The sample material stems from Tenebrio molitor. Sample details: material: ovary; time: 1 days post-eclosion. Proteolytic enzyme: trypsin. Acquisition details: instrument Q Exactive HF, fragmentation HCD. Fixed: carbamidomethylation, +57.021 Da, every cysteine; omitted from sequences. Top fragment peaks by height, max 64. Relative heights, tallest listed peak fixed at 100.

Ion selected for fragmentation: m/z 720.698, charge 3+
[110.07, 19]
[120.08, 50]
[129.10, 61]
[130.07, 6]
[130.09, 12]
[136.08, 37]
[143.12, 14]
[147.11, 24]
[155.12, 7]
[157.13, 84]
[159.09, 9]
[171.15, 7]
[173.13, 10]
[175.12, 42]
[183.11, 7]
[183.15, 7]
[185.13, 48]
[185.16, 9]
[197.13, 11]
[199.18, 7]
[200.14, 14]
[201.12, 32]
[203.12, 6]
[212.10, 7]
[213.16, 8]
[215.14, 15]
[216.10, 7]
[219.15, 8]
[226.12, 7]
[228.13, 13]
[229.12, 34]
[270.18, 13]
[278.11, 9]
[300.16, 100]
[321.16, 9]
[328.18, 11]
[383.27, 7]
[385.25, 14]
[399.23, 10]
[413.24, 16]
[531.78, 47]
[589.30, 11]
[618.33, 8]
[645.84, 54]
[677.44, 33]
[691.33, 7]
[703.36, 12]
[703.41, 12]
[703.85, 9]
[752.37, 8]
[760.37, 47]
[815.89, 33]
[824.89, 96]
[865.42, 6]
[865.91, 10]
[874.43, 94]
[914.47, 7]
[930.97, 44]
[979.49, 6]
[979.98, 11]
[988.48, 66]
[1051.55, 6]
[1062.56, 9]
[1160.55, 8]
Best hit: ALDLVENDIDEETASTLRR, probability 0.99
PTMs: none
Matched intensity: 66%
Protein: Uncharacterized protein (GEV33_004655, A0A8J6LMG0)
Residues: 94-112
Organism: Tenebrio molitor
Assigned peaks: a2 at 157.13, y1 at 175.12, b2 at 185.13, internal LV-CO at 185.16, internal TL-H2O at 197.13, internal LD-CO at 201.12, internal LV at 213.16, internal TL at 215.14, internal LD at 229.12, b3 at 300.16, internal DLV at 328.18, a4 at 385.25, b4 at 413.24, y9²⁺ at 531.78, y10²⁺ at 589.30, y11²⁺ at 645.84, y13²⁺ at 760.37, y14-H2O²⁺ at 815.89, y14²⁺ at 824.89, y15-H2O²⁺ at 865.42, y15-NH3²⁺ at 865.91, y15²⁺ at 874.43, y16²⁺ at 930.97, y17-H2O²⁺ at 979.49, y17²⁺ at 988.48, y9 at 1062.56, y10-NH3 at 1160.55